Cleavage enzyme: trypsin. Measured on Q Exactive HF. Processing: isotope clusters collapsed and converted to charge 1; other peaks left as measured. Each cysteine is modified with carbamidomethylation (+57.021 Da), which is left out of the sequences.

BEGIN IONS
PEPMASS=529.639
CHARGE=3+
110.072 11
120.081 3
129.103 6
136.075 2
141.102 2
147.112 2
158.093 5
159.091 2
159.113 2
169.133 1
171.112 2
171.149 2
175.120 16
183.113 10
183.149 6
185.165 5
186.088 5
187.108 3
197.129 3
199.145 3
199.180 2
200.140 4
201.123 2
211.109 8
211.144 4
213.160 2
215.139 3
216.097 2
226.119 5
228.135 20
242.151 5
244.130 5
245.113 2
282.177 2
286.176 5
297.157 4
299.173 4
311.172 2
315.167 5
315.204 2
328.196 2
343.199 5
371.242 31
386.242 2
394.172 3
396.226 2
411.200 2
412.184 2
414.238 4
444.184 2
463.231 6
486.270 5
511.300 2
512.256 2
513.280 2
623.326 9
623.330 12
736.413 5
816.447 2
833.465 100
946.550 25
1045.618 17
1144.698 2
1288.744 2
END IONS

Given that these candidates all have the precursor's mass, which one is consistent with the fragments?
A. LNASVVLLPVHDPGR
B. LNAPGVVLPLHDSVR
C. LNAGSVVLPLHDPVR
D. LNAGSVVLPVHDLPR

C, which is LNAGSVVLPLHDPVR. The b and y ion matches total 4 for A, 5 for B, 12 for C and 9 for D.

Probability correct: 99%
What each peak is: 833.465 (y(7)); 371.242 (y(3)); 946.550 (y(8)); 228.135 (b(2)); 1045.618 (y(9)); 175.120 (y(1)); 110.072 (imm. H); 623.326 (y(5)); 211.109 (b(2)-NH3); 183.149 (LP-CO internal); 463.231 (PLHD internal); 486.270 (y(4)); 286.176 (SVV internal); 244.130 (GSV internal); 158.093 (y(1)-NH3); 343.199 (GSVV internal); 186.088 (NA internal); 736.413 (y(6)); 315.167 (AGSV internal); 226.119 (GSV-H2O internal); 185.165 (VL-CO internal); 200.140 (a(2)); 211.144 (LP internal); 299.173 (b(3)); 187.108 (SV internal); 199.145 (VV internal); 197.129 (PV internal); 213.160 (VL internal); 159.113 (SV-CO internal); 216.097 (AGS internal); 1144.698 (y(10)); 1288.744 (y(12)); 171.149 (VV-CO internal); 816.447 (y(7)-NH3); 169.133 (PV-CO internal)